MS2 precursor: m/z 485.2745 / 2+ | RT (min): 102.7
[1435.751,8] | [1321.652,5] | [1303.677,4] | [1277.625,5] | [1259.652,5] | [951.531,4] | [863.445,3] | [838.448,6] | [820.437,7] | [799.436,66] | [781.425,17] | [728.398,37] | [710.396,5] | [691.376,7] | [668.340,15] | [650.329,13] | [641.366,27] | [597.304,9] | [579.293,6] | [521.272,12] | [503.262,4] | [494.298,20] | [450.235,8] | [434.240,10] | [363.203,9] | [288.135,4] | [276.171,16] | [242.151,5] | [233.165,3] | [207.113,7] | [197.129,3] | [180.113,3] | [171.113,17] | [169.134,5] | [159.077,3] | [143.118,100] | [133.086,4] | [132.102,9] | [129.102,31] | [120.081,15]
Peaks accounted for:
132.10: y1 +L
494.30: y4 +KSF
641.37: y5 +F
728.40: y6 +S
799.44: y7 +A
171.11: b2 +GL
242.15: b3 +A
691.38: b7
838.45: b8 +F
781.43: y7-H2O
820.44: b8-H2O
143.12: a2
159.08: internal AS
276.17: internal FK
363.20: internal SFK
434.24: internal ASFK
450.24: internal SFKS
120.08: F immonium
Best match: GLASFKSFL (secure)
Chemical formula: C47H72N10O12
Calculated mass: 968.5331 Da
Mass error: +1.4 ppm
Intensity explained: 71%
Backbone bonds with an ion: 6 of 8
Source protein: Regulator of G-protein signaling 5 (RGS5, O15539)
Organism: Homo sapiens
Order taken from the database: G1-L2, K6-S7

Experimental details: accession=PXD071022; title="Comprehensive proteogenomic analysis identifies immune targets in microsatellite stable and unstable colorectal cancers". Biological source: Homo sapiens. Sample details: material: primary tumor tissue (colon); clinical group: colorectal adenocarcinoma; extract: HLA class I peptides (W6/32 immunoprecipitation). Data were acquired on peptides that had not been treated with a protease. Mass spectrometer: Orbitrap Ascend.